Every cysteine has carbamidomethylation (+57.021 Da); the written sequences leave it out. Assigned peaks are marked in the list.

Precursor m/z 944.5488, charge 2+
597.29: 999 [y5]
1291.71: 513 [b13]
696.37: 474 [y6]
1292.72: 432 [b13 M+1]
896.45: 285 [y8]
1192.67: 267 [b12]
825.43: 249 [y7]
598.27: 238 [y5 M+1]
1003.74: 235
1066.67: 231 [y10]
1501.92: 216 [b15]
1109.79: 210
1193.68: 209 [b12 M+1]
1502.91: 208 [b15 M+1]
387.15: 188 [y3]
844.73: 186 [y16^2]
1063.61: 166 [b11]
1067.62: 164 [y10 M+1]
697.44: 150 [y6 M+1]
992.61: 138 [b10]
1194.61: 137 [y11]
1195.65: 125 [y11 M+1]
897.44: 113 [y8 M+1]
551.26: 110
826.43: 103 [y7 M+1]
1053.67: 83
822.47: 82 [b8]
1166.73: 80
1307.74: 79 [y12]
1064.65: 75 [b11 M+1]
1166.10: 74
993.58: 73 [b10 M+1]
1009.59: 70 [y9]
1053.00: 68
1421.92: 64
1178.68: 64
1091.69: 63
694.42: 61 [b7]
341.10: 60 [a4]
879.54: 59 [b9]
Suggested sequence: LSPAVLLQGLAEVPIPS[Formyl]R (confidence 0.85)
Mods: formylation on S17
Formula: C86H146N22O25
Bond coverage: 10 of 17
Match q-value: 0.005
Observed mass: 1887.083 Da
Stretches of unproven order: L1-S2, P3-L6, P14-I15, P16-R18

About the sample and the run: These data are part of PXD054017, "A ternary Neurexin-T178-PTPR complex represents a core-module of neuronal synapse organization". Species listed for the study: Mus musculus and Rattus norvegicus. The sample: material: brain membrane fraction; treatment: affinity purification with anti-TAFA2; method: Orbitrap Elite, CID top10. Digestion of the proteins employed trypsin. The technique used to fragment the peptides was CID. Fragment masses are of low resolution, good to about 0.5 m/z.